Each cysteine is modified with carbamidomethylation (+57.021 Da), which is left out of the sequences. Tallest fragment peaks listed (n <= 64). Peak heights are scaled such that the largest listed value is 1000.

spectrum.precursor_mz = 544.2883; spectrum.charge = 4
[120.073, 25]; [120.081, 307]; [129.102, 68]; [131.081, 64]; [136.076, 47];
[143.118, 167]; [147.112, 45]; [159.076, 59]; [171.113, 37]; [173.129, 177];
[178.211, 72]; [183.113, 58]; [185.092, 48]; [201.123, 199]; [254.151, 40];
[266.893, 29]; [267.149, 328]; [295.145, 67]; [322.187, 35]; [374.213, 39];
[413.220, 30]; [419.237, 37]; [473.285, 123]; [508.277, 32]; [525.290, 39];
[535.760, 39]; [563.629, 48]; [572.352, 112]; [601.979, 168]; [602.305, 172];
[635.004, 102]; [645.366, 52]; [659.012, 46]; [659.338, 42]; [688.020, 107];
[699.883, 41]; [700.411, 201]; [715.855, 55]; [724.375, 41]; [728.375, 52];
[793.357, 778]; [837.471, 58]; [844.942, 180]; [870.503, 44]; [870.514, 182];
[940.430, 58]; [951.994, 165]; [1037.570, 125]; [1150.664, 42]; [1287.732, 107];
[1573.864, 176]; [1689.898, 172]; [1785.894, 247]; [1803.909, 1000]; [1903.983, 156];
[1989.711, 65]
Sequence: LSAVDDGTQHLTVHQVVAQR [very high, 99%]
Modified residues: none; Molecular formula: C92H152N30O31; Monoisotopic mass: 2173.1240 Da; Stretches of unproven order: L1-S2, G7-Q9, T12-V13, A18-R20
Ions assigned: internal SA-CO 131.08; internal AV-CO 143.12; internal SA 159.08; internal AV 171.11; a2 173.13; b2-H2O 183.11; b2 201.12; b3-H2O 254.15; y3 374.21; y7(2+) 419.24; y4 473.29; y14(3+) 525.29; y15(3+) 563.63; y5 572.35; y16(3+) 601.98; y17(3+) 635.00; y12-NH3(2+) 699.88; y6 700.41; y7 837.47; y15(2+) 844.94; y17(2+) 951.99; y9 1037.57; y10 1150.66; y11 1287.73; y14 1573.86; y16-H2O 1785.89; y16 1803.91

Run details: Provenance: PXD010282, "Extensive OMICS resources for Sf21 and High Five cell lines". Species listed for the study: Spodoptera frugiperda and Trichoplusia ni. Recorded for this sample: strain: High Five; material: cells; extract: tryptic peptides, high pH reversed-phase prefractionated; method: MaxQuant Andromeda peak list, HCD FTMS. Proteins were subjected to digestion with trypsin. Fragment m/z values are singly charged equivalents where a charge could be assigned, and as recorded otherwise.